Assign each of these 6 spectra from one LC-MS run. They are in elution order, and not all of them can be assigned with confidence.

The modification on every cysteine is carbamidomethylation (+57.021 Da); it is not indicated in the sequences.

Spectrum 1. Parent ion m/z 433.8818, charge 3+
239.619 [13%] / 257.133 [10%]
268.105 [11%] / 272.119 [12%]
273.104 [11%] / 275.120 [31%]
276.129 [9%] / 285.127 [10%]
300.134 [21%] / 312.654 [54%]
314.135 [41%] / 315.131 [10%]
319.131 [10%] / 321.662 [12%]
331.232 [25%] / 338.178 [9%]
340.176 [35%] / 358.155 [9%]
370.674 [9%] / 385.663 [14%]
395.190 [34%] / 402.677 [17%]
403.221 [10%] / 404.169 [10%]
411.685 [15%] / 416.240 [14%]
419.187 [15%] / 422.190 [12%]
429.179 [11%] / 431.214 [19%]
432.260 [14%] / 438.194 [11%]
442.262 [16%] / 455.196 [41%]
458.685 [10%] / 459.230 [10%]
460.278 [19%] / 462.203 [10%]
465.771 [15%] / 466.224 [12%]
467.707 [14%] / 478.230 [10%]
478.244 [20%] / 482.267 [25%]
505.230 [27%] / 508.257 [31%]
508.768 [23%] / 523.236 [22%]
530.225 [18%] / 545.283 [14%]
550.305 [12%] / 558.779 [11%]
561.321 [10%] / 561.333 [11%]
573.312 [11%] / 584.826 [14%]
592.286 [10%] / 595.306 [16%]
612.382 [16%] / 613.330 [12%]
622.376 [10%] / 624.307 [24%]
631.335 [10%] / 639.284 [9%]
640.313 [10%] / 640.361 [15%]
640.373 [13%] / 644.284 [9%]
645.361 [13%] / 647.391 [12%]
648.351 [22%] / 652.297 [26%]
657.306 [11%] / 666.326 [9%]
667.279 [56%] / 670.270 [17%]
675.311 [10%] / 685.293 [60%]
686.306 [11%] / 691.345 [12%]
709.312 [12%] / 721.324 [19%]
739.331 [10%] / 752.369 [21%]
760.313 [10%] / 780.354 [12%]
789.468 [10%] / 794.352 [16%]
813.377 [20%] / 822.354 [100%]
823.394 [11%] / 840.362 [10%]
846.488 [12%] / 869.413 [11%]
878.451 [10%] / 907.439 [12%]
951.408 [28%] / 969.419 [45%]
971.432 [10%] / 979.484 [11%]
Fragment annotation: 331.232 = y3+ | 411.685 = b7-H2O++ | 419.187 = T[Dehydrated]FST internal | 422.190 = b3+ | 431.214 = y8-NH3++ | 442.262 = y4-H2O+ | 460.278 = y4+ | 505.230 = b4+ | 508.257 = y9++ | 561.321 = y5+ | 631.335 = y6-NH3+ | 648.351 = y6+ | 652.297 = b5+ | 721.324 = b6-H2O+ | 739.331 = b6+ | 822.354 = b7-H2O+ | 840.362 = b7+ | 878.451 = y8+ | 951.408 = b8-H2O+ | 969.419 = b8+
Candidate peptides:
1) FHHT[Dehydrated]FSTEIAK [fair, 75%]
2) FHHTFS[Dehydrated]TEIAK [speculative, 5%]
Positional isomers that this scan does not fully resolve.

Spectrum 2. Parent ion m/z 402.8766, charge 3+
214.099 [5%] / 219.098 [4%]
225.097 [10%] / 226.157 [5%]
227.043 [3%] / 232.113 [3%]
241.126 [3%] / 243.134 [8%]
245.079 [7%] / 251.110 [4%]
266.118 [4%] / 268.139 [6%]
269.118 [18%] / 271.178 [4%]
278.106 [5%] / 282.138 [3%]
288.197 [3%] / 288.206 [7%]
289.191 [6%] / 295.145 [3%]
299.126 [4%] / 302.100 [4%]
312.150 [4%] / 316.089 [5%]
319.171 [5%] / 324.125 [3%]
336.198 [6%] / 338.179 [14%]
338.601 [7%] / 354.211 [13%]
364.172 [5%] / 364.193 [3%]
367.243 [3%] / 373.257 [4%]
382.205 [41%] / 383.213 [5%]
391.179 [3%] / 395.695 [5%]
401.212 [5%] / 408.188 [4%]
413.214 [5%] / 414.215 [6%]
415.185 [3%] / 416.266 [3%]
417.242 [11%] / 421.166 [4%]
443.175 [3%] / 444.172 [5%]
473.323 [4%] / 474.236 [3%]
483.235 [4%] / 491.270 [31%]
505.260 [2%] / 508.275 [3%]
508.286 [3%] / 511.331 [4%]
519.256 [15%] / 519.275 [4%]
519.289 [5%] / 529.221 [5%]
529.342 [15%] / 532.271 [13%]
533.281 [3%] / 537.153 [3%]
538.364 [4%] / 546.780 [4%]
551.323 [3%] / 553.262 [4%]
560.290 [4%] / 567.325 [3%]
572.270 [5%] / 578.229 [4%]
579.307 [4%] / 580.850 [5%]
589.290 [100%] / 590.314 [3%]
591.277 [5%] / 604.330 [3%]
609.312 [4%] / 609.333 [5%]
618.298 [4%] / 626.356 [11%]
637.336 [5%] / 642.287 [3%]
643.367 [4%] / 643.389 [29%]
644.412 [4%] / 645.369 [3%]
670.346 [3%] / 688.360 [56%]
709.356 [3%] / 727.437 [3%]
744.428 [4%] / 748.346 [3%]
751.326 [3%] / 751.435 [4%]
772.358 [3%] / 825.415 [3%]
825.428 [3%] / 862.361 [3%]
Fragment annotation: 241.126 = a3+ | 251.110 = b3-H2O+ | 269.118 = b3+ | 271.178 = y2-NH3+ | 288.206 = y2+ | 295.145 = y5++ | 338.179 = b7++ | 354.211 = a4+ | 364.193 = b4-H2O+ | 382.205 = b4+ | 395.695 = b8++ | 413.214 = y7++ | 417.242 = y3+ | 491.270 = a5+ | 519.275 = b5+ | 532.271 = y4+ | 572.270 = y5-NH3+ | 589.290 = y5+ | 670.346 = y6-H2O+ | 688.360 = y6+ | 772.358 = b8-H2O+ | 825.415 = y7+
Candidate peptides:
1) QGT[Dehydrated]LHVGDEIR [good, 85%]
Molecular formula: C51H83N17O17

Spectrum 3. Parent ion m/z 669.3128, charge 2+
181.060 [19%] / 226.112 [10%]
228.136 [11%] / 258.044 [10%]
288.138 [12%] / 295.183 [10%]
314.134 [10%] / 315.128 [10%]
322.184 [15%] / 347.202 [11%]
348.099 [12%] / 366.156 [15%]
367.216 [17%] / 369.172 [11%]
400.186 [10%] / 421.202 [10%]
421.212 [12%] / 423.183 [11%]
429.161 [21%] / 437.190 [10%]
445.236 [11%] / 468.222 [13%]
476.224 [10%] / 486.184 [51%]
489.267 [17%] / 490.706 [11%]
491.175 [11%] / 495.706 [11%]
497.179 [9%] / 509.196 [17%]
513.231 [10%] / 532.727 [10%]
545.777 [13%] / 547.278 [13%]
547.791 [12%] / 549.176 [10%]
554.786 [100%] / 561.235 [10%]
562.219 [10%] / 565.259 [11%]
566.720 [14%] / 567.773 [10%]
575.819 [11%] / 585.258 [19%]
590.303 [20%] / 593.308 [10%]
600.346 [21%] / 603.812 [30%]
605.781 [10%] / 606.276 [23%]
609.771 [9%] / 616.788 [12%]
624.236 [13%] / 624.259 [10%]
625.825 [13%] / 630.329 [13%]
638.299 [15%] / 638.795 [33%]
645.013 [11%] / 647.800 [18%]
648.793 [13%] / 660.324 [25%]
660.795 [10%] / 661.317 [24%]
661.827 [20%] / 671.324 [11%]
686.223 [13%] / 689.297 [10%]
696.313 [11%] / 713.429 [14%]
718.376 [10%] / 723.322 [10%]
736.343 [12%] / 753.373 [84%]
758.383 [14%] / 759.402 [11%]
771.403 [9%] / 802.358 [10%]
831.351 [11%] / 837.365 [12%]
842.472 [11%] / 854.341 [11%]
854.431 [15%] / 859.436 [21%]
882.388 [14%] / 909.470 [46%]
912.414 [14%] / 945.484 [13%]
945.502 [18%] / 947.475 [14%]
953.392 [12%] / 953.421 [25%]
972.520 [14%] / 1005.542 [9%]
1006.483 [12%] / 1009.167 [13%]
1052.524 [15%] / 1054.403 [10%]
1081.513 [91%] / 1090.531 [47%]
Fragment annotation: 314.134 = b3+ | 429.161 = b4+ | 486.184 = b5+ | 489.267 = y4+ | 585.258 = b6+ | 605.781 = y11++ | 660.795 = precursor-NH3++ | 736.343 = y6-NH3+ | 753.373 = y6+ | 831.351 = b8-H2O+ | 909.470 = y8+ | 1006.483 = y9-H2O+ | 1081.513 = y10+
Candidate peptides:
1) [Delta:H(2)C(2)]-TEGDGVYTLNDK [good, 90%]

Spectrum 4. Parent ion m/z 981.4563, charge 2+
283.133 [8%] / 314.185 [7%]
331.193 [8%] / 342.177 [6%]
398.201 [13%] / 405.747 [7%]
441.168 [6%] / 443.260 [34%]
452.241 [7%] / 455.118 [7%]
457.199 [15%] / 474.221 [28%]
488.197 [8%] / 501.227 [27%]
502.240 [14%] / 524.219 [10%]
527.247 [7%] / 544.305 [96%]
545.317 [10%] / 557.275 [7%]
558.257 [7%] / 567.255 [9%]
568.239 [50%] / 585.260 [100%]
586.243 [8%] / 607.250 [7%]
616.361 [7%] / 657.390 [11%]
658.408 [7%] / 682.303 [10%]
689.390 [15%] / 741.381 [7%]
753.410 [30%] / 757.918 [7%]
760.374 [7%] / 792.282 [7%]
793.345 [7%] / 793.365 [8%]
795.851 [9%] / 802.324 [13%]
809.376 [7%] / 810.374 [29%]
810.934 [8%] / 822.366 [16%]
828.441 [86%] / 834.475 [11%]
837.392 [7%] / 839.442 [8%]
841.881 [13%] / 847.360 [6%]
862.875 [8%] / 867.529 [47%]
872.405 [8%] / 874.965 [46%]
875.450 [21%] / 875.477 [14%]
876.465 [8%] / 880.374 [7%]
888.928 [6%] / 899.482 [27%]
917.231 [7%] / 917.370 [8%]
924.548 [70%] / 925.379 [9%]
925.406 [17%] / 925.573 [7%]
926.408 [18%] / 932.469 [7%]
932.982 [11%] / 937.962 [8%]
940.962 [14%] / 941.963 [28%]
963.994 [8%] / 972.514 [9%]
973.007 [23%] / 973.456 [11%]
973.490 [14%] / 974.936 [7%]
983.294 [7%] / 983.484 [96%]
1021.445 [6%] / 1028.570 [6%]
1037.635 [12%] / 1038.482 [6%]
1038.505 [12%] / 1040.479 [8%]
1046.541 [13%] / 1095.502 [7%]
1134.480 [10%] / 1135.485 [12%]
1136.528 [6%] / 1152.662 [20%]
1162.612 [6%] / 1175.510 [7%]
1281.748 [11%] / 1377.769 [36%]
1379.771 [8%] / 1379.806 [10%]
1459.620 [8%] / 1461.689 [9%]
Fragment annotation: 501.227 = b5+ | 558.257 = b6+ | 616.361 = y5+ | 802.324 = b8+ | 828.441 = y7+ | 899.482 = y8+ | 1046.541 = y9+ | 1134.480 = b12+ | 1135.485 = b12+ 13C | 1459.620 = b15+ | 1461.689 = y14+
Candidate peptides:
1) DATNVGDEGGFAPN[Deamidated]ILENK [tentative, 40%]

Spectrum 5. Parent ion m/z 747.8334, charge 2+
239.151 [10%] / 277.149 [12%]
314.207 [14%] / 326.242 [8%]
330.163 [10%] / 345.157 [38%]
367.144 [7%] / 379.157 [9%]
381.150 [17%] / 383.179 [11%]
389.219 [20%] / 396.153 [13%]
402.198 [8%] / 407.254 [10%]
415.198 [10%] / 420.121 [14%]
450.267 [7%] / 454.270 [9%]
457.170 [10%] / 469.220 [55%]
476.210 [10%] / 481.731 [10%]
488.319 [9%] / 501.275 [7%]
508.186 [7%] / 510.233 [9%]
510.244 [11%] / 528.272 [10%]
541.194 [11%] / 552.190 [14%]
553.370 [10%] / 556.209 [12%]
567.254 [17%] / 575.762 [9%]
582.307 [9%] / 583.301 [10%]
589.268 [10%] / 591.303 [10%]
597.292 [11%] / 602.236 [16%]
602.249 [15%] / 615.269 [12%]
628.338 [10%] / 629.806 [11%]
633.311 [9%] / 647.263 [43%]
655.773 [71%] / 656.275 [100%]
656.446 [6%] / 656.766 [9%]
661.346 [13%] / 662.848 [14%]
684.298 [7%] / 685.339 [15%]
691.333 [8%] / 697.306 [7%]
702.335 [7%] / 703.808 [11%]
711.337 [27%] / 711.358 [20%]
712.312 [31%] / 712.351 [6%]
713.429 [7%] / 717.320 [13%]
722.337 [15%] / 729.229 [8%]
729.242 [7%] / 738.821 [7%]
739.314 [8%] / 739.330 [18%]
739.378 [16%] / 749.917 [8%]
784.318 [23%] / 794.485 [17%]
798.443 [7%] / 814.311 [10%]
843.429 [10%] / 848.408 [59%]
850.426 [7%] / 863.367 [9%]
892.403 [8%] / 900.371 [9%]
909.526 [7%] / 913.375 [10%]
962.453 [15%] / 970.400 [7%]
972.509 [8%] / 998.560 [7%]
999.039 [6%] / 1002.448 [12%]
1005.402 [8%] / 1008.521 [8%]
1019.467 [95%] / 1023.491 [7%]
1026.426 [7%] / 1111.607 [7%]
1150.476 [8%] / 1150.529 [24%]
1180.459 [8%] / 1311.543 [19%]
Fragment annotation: 345.157 = b3+ | 381.150 = NHE internal | 469.220 = y3+ | 481.731 = y7++ | 510.244 = y8++ | 567.254 = y9-NH3++ | 575.762 = y9++ | 582.307 = y4+ | 647.263 = b6+ | 655.773 = y10++ | 656.275 = y10++ 13C | 703.808 = y11-NH3++ | 711.358 = y5+ | 712.312 = y11++ | 738.821 = precursor-H2O++ | 739.330 = precursor-NH3++ | 784.318 = b7+ | 848.408 = y6+ | 913.375 = b8+ | 962.453 = y7+ | 1002.448 = y8-NH3+ | 1019.467 = y8+ | 1150.529 = y9+
Candidate peptides:
1) ALCMGNHELYMR [firm, 99%]
Molecular formula: C62H99N19O18S3

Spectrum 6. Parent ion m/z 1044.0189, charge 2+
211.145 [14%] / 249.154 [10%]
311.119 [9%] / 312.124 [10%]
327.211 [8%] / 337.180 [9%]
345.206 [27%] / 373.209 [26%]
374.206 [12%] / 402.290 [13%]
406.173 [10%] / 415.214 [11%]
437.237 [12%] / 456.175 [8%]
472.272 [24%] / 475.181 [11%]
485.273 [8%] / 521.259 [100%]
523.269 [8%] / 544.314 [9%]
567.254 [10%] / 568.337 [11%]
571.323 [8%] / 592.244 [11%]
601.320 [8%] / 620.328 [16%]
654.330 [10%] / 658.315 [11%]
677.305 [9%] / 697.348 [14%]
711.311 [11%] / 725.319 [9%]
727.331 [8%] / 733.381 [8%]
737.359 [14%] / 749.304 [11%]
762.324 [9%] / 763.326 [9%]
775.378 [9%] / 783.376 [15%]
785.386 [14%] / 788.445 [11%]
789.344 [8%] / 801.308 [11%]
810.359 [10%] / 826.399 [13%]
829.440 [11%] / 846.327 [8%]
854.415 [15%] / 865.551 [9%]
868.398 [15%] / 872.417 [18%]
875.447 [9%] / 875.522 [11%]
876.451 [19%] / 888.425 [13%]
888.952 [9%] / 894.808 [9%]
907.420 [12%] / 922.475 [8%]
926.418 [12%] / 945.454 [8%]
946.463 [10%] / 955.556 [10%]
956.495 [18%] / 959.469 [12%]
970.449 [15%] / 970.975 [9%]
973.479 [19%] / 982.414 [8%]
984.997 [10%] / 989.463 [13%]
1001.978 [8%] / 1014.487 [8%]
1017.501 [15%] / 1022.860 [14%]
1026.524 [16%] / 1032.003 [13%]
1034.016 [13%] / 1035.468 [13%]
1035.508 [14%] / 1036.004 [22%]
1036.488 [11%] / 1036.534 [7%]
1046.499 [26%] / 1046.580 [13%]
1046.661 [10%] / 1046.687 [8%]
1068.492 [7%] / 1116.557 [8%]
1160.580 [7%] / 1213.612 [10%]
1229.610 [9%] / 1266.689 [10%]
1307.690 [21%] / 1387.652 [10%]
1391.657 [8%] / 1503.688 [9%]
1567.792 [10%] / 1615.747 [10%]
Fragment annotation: 311.119 = y2+ | 373.209 = b4+ | 374.206 = PIY internal | 415.214 = VLDS internal | 472.272 = b5+ | 521.259 = y4+ | 620.328 = y5+ | 775.378 = b16-NH3++ | 854.415 = y7-NH3+ | 888.952 = b18++ | 959.469 = b10+ | 984.997 = y19-NH3++ | 1035.508 = precursor-NH3++ | 1036.004 = precursor-NH3++ 13C | 1387.652 = y13+ | 1615.747 = y15+
Candidate peptides:
1) TTGIVLDSGDGVTHNVPIYE [fair, 75%]

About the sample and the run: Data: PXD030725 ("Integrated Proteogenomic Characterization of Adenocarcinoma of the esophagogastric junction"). The sample was obtained from Homo sapiens. Conditions of this sample: material: esophagogastric junction tissue. The enzyme used for digestion was trypsin. Instrument of acquisition: autoflex.